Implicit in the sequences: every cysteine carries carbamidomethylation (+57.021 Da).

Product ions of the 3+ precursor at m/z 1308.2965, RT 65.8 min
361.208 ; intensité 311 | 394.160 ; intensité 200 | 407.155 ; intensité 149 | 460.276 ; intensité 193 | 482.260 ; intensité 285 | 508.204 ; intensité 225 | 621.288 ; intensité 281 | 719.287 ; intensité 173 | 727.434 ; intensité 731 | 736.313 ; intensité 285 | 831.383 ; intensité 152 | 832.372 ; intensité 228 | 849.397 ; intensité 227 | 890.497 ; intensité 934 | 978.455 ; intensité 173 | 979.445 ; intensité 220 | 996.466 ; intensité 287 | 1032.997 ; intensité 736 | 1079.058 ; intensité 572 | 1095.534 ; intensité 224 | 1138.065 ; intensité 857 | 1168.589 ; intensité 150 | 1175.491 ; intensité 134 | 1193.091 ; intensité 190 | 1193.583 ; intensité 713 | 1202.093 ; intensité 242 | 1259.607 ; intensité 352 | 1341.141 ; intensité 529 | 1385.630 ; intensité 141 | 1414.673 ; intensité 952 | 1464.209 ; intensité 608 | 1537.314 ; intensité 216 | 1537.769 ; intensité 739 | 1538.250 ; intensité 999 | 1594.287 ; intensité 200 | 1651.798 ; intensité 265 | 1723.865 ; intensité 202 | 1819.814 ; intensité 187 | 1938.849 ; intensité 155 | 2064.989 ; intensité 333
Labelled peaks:
ion	m/z
y_3 +DVK	361.208
y_4 +V	460.276
y_7 +PGL	727.434
y_8 +Y	890.497
y_10 +YD	1168.589
y_15	1723.865
y_18 +PED	2064.989
y_18^2	1032.997
y_20^2 +PL	1138.065
y_21^2 +Q	1202.093
y_22^2 +D	1259.607
y_23^2 +Y	1341.141
y_24^2 +F	1414.673
y_25^2 +V	1464.209
y_27^2 +LF	1594.287
y_28^2 +D	1651.798
b_3 +TYE	394.160
b_4 +N	508.204
b_5 +L	621.288
b_6 +D	736.313
b_7 +L	849.397
b_8 +F	996.466
b_9 +V	1095.534
y_21-H2O^2	1193.091
y_21-NH3^2	1193.583
b_6-NH3	719.287
b_7-H2O	831.383
b_7-NH3	832.372
b_8-H2O	978.455
b_8-NH3	979.445
internal YEN	407.155
internal PGLVD	482.260
Sequences that fit: {"TYENLDLFVFYDQPLPEDVQGRDYDYPGLVDVK": "confident"}
Elemental formula: C181H260N40O58
Calculated mass: 3921.8625 Da
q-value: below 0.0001
Source protein: Flavohemoprotein (hmp, P39662)
Species: Cupriavidus necator
Precursor neutral mass: 3921.868 Da
Order not fixed by the main ion series: T1-E3, P14-L15, P16-D18, V19-D23, Y24-D25, P27-L29, D31-K33

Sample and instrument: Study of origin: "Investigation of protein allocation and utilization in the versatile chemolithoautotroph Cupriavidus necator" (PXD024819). The sample originates from Cupriavidus necator H16. The sample: strain: H16 (DSM 428); genome: GCA_000009285.2; material: whole cells; setting: chemostat steady state; medium: minimal medium, ammonium limitation (fructose carbon source); dilution rate: 0.20 per hour. Digested with trypsin. Acquisition: HCD on Q Exactive HF.